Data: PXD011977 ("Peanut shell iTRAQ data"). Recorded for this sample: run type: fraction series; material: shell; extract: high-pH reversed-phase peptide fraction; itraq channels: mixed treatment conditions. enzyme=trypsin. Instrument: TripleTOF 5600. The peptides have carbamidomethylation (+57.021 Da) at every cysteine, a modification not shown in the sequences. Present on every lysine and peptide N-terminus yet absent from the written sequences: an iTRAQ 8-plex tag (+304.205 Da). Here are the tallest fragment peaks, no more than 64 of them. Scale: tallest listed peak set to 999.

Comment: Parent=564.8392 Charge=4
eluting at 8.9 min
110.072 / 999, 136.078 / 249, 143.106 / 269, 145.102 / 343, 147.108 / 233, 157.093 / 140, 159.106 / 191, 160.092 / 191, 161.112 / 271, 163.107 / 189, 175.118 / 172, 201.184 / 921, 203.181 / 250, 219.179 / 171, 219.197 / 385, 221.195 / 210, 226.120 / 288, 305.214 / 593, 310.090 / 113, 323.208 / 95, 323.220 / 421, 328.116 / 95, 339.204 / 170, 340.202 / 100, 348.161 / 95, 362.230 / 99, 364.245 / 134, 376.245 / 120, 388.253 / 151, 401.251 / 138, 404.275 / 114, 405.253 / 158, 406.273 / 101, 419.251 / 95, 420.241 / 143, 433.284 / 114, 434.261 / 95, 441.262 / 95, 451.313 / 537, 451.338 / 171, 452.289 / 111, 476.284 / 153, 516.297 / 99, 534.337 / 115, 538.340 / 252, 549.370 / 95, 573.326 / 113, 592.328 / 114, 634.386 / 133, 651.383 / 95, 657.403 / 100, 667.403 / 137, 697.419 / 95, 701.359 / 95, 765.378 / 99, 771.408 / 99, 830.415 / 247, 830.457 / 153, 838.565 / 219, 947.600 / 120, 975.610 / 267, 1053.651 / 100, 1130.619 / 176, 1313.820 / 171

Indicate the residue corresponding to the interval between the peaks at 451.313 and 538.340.
The peaks are 87.027 apart, matching serine (S) with residue mass 87.032.

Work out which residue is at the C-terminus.
The residue is lysine (K).

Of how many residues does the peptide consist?
It has 11 residues.

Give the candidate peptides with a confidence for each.
TKHPQLLYESK (secure, 99%)

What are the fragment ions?
imm H 110.07 | imm Y 136.08 | cleaved tag 305.21 | int. PQL 339.20 | y1 451.31 | y2 538.34 | b6^2+ 657.40 | y3 667.40 | y4 830.46 | b2 838.57 | b3 975.61 | b6 1313.82

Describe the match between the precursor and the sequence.
Theory gives m/z 564.8424; the error is then -5.7 ppm.